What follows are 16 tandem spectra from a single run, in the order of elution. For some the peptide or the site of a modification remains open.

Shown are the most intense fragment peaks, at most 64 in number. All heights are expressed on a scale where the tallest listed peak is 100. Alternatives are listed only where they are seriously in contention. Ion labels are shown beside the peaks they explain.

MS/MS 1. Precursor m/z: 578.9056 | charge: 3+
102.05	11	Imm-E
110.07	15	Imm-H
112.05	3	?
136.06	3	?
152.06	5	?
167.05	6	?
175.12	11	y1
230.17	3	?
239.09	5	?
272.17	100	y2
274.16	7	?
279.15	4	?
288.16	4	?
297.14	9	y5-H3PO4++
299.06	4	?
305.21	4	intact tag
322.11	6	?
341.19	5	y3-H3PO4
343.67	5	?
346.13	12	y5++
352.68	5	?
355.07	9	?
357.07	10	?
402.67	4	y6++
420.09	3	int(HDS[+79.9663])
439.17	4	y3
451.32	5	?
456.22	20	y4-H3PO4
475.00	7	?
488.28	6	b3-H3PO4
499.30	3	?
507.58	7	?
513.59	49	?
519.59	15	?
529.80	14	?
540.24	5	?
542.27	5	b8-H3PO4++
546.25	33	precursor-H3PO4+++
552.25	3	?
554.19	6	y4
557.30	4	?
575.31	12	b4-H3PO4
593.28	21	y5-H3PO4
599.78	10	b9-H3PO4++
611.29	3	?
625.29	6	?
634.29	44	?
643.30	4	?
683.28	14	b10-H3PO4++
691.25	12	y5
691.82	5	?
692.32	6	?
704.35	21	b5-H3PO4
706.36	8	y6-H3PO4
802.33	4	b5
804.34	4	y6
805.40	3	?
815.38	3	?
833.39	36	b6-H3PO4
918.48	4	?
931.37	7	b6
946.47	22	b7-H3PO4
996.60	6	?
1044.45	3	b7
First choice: [+304.2071]-GGS[+79.9663]SEELHDS[+79.9663]PR (confidence 70%); alternatively [+304.2071]-GGSS[+79.9663]EELHDS[+79.9663]PR (confidence 25%)
Too few site-determining ions to place the modification firmly.

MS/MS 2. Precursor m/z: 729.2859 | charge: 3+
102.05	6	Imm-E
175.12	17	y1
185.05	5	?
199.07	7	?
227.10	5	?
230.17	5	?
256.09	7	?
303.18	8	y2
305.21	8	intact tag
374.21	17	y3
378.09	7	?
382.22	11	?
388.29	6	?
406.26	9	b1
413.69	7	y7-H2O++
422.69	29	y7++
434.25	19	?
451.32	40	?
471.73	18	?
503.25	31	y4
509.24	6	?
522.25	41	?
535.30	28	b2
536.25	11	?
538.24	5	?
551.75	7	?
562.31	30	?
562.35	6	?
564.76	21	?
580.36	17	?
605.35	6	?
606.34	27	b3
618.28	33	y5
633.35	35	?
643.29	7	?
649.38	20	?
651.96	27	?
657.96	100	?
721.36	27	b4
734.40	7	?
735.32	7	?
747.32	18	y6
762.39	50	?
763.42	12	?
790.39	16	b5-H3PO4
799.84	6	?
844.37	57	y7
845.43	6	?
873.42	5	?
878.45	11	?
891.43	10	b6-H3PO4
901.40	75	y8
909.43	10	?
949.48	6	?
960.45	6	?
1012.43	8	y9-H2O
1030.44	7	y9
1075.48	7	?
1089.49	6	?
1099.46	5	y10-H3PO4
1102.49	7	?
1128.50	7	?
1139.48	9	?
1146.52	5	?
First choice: [+304.2071]-TEADS[+79.9663]TS[+79.9663]EGPEDEAQR (confidence 85%); alternatively [+304.2071]-TEADST[+79.9663]S[+79.9663]EGPEDEAQR (confidence 10%)
Too few site-determining ions to place the modification firmly.
Calculated monoisotopic mass: 2184.8422 Da
Bond coverage: 13 of 15

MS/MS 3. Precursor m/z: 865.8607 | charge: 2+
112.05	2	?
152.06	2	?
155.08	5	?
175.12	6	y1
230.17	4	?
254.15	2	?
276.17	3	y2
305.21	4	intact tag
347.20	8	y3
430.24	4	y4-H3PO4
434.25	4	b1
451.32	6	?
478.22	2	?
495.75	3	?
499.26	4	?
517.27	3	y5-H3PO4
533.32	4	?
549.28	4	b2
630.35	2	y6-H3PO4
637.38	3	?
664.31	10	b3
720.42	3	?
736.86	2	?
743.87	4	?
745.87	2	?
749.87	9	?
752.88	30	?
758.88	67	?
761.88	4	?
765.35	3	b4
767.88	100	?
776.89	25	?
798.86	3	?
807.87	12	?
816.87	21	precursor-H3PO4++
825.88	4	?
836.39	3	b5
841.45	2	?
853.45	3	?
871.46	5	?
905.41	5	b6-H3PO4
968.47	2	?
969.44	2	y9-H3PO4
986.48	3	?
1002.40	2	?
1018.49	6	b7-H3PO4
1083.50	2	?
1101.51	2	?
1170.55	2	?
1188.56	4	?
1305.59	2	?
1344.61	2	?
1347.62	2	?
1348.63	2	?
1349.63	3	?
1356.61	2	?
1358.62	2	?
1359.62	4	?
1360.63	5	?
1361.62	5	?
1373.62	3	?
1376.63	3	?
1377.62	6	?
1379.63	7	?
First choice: [+304.2071]-EDDTAS[+79.9663]IST[+79.9663]ATR (confidence 80%); alternatively [+304.2071]-EDDTAS[+79.9663]IS[+79.9663]TATR (confidence 20%)
Too few site-determining ions to place the modification firmly.

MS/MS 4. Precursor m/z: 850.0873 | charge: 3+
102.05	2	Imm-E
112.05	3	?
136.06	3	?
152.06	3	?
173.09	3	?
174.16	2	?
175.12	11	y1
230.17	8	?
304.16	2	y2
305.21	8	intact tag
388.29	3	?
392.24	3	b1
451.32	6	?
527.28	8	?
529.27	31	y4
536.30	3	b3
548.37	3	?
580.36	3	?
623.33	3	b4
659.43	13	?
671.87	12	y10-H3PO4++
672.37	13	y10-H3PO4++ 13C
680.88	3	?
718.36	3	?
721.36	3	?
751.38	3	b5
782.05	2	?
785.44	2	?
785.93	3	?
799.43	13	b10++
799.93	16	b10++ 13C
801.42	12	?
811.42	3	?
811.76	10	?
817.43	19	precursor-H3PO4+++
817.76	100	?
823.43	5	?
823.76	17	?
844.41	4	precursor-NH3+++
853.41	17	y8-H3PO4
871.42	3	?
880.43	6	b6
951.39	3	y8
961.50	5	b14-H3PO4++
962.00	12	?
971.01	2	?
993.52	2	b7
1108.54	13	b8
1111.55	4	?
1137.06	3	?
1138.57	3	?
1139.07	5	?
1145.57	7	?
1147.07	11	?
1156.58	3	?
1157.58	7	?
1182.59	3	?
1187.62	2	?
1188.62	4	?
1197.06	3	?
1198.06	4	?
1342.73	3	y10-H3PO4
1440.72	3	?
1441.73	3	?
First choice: [+304.2071]-SGSSQELDGK[+304.2071]PSAS[+79.9663]PQER (confidence 90%); alternatively [+304.2071]-SGSSQELDGK[+304.2071]PS[+79.9663]ASPQER (confidence 10%)
Too few site-determining ions to place the modification firmly.
Calculated monoisotopic mass: 2547.2463 Da
Bond coverage: 11 of 17

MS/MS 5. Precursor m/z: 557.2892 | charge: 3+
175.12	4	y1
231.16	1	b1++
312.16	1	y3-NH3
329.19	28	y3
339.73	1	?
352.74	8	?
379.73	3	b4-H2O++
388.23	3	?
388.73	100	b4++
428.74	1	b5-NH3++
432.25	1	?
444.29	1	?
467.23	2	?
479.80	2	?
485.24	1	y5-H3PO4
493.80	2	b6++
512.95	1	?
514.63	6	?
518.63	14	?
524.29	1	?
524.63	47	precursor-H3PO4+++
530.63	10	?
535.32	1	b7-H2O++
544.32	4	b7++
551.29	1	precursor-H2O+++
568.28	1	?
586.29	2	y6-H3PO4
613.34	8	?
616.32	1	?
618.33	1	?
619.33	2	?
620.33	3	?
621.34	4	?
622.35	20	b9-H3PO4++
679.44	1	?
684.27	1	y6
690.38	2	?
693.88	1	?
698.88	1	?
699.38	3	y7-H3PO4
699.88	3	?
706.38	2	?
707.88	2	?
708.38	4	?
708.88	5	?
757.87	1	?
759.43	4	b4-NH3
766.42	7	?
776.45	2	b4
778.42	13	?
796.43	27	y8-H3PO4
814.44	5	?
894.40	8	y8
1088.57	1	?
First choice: [+304.2071]-RISDPLTSS[+79.9663]PGR (confidence 90%); alternatively [+304.2071]-RISDPLTS[+79.9663]SPGR (confidence 5%)
Too few site-determining ions to place the modification firmly.
Calculated monoisotopic mass: 1668.8521 Da
Bond coverage: 6 of 11
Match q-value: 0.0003

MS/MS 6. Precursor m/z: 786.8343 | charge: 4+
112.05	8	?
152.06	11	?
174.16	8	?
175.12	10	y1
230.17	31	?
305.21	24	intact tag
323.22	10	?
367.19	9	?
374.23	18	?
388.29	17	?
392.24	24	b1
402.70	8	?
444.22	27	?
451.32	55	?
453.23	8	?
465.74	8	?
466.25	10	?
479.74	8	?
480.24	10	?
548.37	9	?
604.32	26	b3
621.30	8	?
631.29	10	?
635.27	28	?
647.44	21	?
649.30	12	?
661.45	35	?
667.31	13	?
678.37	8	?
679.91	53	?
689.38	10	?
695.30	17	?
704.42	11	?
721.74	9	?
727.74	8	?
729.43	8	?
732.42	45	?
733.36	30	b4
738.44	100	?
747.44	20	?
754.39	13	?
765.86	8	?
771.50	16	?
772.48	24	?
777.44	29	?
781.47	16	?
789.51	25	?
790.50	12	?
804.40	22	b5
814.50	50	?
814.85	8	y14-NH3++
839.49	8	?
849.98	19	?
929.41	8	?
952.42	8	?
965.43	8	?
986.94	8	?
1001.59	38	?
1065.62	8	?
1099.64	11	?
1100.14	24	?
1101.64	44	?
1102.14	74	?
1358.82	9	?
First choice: [+304.2071]-SPDEAT[+79.9663]AADQES[+79.9663]EDDLSASRTSLER (confidence 30%); alternatively [+304.2071]-SPDEAT[+79.9663]AADQESEDDLS[+79.9663]ASRTSLER (confidence 10%); alternatively [+304.2071]-SPDEAT[+79.9663]AADQESEDDLSAS[+79.9663]RTSLER (confidence 5%); alternatively another sequence or form (confidence 55%)
Too few site-determining ions to place the modification firmly.

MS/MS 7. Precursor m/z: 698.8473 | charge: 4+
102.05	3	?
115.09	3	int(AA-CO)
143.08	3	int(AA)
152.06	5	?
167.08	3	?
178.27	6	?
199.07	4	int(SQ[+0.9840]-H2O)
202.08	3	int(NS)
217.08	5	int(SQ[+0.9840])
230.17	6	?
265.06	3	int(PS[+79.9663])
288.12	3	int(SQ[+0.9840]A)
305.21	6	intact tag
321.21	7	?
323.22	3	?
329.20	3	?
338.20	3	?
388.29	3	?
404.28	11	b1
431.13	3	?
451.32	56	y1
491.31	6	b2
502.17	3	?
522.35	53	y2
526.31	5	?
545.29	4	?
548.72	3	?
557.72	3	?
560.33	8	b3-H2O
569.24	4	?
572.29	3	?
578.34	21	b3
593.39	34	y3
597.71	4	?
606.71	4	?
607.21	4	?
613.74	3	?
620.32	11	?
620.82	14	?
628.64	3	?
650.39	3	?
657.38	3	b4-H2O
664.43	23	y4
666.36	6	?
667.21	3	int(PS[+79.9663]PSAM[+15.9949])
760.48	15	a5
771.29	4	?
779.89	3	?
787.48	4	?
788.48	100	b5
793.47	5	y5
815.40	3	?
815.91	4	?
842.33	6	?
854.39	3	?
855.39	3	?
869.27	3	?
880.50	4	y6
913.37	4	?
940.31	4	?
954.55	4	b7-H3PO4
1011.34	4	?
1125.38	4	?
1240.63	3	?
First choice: [+304.2071]-VSSPLPS[+79.9663]PSAM[+15.9949]SDAANSQ[+0.9840]AAAK[+304.2071] (confidence 85%); alternatively another sequence or form (confidence 15%)
Calculated monoisotopic mass: 2791.3596 Da
Bond coverage: 10 of 21

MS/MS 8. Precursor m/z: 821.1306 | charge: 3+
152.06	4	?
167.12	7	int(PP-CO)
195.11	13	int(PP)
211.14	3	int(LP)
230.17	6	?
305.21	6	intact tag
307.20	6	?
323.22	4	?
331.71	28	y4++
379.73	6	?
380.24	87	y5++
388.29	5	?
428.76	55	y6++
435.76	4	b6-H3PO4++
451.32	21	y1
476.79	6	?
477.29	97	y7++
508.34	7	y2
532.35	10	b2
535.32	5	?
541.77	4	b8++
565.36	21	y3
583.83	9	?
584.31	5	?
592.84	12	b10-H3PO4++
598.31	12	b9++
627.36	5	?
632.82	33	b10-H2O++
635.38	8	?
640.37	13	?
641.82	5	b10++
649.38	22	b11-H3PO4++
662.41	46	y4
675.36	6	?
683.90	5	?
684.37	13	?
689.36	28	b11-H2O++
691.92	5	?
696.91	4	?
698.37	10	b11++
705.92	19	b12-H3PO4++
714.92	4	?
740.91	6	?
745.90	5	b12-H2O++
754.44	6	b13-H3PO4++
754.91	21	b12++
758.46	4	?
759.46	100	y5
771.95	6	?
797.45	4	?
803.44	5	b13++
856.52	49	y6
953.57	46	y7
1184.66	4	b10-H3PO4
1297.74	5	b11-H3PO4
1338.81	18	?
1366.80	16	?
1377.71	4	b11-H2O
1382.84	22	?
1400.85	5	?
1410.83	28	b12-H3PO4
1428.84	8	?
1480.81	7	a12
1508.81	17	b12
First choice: [+304.2071]-ARPTS[+79.9663]AGGLSLLPPPPGGK[+304.2071] (confidence 75%); alternatively [+304.2071]-ARPT[+79.9663]SAGGLSLLPPPPGGK[+304.2071] (confidence 20%)
Too few site-determining ions to place the modification firmly.

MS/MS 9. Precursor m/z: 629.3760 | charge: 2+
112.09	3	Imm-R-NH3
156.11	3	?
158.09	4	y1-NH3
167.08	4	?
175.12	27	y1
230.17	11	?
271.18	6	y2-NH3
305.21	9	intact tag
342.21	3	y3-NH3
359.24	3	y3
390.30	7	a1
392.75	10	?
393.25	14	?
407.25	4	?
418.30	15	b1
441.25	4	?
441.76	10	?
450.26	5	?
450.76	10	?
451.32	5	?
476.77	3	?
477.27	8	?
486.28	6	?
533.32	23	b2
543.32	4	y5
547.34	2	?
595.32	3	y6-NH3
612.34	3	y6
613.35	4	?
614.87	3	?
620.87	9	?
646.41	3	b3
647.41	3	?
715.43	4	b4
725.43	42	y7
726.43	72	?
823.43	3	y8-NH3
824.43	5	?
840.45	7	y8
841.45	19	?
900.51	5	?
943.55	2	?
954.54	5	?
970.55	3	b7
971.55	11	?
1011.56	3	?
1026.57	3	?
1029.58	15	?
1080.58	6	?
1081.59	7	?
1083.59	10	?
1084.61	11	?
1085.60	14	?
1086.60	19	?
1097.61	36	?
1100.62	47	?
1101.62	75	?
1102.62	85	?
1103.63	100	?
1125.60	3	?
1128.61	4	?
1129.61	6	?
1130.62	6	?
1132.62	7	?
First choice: [+304.2071]-IDIS[-18.0106]PSALR (confidence 90%)
Calculated monoisotopic mass: 1256.7413 Da
Bond coverage: 7 of 8
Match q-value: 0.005

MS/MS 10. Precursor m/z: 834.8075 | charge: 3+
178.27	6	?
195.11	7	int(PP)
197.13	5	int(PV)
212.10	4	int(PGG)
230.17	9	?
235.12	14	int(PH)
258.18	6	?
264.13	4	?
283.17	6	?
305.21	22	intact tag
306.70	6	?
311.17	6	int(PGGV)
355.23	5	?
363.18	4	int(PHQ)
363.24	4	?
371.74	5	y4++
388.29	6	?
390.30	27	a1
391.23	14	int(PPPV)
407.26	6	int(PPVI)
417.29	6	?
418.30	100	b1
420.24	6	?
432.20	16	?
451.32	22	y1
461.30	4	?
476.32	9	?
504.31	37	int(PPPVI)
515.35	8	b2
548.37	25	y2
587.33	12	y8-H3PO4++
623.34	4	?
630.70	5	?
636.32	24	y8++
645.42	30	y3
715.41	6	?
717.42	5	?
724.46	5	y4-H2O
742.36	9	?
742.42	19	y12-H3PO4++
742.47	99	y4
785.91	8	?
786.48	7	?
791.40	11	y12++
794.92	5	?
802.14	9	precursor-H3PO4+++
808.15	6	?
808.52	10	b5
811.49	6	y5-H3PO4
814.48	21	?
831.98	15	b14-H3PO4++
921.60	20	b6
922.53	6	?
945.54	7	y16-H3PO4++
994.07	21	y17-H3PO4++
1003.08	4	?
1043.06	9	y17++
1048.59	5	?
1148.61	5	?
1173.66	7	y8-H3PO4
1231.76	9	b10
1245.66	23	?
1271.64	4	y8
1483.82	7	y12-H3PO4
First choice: [+304.2071]-LPPPVIPGGVPHQS[+79.9663]PPPK[+304.2071] (confidence 99%)
Calculated monoisotopic mass: 2501.4057 Da
Bond coverage: 9 of 17
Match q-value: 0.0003

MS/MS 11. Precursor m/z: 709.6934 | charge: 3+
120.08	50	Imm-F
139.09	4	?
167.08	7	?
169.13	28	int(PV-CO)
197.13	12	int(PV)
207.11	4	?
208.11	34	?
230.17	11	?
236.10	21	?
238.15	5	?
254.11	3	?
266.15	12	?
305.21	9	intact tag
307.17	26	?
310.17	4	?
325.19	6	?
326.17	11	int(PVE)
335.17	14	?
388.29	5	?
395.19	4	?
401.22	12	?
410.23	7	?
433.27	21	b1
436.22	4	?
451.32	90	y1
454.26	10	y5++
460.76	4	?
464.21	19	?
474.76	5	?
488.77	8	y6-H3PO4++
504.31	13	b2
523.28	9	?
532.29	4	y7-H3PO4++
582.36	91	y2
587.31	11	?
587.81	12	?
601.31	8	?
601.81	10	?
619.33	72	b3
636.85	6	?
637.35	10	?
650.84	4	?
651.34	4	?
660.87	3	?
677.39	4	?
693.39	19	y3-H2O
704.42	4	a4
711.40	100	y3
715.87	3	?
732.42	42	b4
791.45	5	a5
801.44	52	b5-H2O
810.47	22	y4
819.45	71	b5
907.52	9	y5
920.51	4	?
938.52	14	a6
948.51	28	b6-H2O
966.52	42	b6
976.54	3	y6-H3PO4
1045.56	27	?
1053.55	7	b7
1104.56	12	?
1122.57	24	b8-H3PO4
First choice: [+304.2071]-QADLSFSS[+79.9663]PVEMK[+304.2071] (confidence 99%)
Calculated monoisotopic mass: 2126.0616 Da
Bond coverage: 12 of 12
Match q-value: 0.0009

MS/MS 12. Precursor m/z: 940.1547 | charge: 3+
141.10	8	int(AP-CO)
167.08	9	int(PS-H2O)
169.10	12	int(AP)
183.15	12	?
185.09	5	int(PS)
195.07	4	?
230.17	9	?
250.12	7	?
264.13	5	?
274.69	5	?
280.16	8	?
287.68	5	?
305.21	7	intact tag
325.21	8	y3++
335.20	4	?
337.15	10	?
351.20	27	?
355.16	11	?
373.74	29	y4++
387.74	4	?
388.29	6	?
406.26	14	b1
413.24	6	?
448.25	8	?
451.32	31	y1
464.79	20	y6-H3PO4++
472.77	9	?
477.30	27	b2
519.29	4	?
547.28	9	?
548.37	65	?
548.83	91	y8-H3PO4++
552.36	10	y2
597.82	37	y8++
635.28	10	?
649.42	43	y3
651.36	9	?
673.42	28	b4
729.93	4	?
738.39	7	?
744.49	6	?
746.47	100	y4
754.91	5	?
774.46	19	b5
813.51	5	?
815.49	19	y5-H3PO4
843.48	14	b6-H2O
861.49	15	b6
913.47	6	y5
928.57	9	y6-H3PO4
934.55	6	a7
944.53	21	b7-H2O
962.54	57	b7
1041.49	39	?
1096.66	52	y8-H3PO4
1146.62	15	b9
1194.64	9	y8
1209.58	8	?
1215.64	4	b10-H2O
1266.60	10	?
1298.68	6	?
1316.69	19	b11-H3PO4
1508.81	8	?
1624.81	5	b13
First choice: [+304.2071]-TAPVTSTPSST[+79.9663]PIPALS[+79.9663]PPTK[+304.2071] (confidence 55%); alternatively [+304.2071]-TAPVTSTPSS[+79.9663]TPIPALS[+79.9663]PPTK[+304.2071] (confidence 40%)
Too few site-determining ions to place the modification firmly.

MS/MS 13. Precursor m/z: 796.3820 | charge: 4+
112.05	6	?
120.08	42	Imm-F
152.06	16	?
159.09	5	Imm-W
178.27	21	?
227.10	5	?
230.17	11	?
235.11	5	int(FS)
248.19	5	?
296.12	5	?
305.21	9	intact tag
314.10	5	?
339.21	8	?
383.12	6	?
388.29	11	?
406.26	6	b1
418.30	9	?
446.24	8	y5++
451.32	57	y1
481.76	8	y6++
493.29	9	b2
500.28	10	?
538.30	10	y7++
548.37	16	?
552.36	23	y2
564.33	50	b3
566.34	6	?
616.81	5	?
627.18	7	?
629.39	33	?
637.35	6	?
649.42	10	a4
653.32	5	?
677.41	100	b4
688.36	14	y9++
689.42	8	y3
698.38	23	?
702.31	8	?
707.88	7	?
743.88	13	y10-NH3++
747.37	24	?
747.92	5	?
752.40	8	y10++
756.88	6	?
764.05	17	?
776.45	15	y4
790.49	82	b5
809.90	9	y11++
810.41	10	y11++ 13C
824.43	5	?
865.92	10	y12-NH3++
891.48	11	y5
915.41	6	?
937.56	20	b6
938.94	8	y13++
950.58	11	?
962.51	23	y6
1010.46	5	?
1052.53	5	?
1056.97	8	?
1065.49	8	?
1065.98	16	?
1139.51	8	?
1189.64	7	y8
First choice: [+304.2071]-TSALLFSS[+79.9663]DEEDQWNIADSHTK[+304.2071] (confidence 55%); alternatively [+304.2071]-TSALLFS[+79.9663]SDEEDQWNIADSHTK[+304.2071] (confidence 45%)
Too few site-determining ions to place the modification firmly.

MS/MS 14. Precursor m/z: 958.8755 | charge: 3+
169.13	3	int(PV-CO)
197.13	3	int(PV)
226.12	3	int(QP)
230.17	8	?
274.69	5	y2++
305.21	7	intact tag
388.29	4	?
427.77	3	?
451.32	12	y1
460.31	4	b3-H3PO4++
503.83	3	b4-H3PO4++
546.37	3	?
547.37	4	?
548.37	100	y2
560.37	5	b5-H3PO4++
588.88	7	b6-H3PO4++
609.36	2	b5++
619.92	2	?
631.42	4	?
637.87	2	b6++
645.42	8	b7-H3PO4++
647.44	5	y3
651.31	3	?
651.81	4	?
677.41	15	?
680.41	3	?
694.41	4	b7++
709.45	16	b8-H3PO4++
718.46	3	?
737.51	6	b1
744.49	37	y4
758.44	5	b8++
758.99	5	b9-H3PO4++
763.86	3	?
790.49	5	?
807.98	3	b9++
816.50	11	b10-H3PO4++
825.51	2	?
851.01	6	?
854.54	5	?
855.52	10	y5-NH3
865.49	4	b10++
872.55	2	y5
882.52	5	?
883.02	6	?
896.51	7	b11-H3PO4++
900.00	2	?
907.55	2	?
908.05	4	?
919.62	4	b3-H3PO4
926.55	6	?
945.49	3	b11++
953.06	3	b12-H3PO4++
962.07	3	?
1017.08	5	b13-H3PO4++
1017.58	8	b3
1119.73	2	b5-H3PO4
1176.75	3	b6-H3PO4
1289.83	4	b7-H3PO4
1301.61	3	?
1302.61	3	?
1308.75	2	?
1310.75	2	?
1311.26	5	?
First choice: [+304.2071]-K[+304.2071]LS[+79.9663]SIGIQVDC[+57.0215]IQPVPK[+304.2071] (confidence 98%)
Calculated monoisotopic mass: 2873.6271 Da
Bond coverage: 14 of 16
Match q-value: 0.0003

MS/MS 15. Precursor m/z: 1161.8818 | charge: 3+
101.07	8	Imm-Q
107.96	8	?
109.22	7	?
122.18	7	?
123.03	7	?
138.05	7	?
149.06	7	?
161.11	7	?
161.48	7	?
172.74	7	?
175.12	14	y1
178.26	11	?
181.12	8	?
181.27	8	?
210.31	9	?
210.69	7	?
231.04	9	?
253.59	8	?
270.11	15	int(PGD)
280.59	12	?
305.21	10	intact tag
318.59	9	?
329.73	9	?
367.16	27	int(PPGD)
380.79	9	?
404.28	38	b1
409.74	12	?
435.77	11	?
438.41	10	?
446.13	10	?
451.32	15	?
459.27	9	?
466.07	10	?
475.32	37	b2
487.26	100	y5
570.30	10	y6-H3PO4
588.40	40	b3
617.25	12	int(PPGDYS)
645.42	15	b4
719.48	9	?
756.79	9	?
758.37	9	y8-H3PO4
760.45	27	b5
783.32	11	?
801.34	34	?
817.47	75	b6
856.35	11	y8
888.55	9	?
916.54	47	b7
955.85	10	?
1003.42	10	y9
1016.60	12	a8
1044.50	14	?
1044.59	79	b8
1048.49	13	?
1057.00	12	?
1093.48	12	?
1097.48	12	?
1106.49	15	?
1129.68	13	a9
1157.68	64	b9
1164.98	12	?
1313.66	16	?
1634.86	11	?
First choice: [+304.2071]-VALGDGVQLPPGDYSTT[+79.9663]PGGTLFSTT[+79.9663]PGGTR (confidence 25%); alternatively [+304.2071]-VALGDGVQLPPGDY[+79.9663]STTPGGTLFSTT[+79.9663]PGGTR (confidence 20%); alternatively [+304.2071]-VALGDGVQLPPGDYSTTPGGT[+79.9663]LFSTT[+79.9663]PGGTR (confidence 15%); alternatively [+304.2071]-VALGDGVQLPPGDYS[+79.9663]TTPGGTLFSTT[+79.9663]PGGTR (confidence 15%); alternatively another sequence or form (confidence 25%)
Too few site-determining ions to place the modification firmly.

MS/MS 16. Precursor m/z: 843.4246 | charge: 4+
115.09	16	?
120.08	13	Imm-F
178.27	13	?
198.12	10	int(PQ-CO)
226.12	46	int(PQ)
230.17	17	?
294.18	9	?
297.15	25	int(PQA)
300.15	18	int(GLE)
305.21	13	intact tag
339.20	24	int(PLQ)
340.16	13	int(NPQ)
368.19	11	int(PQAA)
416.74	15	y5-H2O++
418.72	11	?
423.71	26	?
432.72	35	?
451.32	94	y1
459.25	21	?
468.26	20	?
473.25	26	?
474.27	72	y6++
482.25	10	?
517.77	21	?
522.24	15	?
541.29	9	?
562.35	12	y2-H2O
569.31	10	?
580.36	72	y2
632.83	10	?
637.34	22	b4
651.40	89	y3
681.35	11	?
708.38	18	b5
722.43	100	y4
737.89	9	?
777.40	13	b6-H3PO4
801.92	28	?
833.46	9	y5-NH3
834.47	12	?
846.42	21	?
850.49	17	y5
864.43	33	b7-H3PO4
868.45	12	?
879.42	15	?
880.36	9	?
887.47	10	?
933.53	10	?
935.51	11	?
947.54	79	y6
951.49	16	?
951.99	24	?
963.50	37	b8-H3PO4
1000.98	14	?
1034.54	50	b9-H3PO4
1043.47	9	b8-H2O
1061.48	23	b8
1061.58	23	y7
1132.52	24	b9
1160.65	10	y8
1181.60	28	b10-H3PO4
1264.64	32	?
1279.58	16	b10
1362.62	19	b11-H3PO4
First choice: [+304.2071]-SSGTAS[+79.9663]SVAFT[+79.9663]PLQGLEIVNPQAAEK[+304.2071] (confidence 90%); alternatively [+304.2071]-SSGTASS[+79.9663]VAFT[+79.9663]PLQGLEIVNPQAAEK[+304.2071] (confidence 5%)
Too few site-determining ions to place the modification firmly.
Calculated monoisotopic mass: 3369.6756 Da
Bond coverage: 13 of 25
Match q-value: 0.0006

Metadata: The digestion used trypsin. The technique used to fragment the peptides was HCD.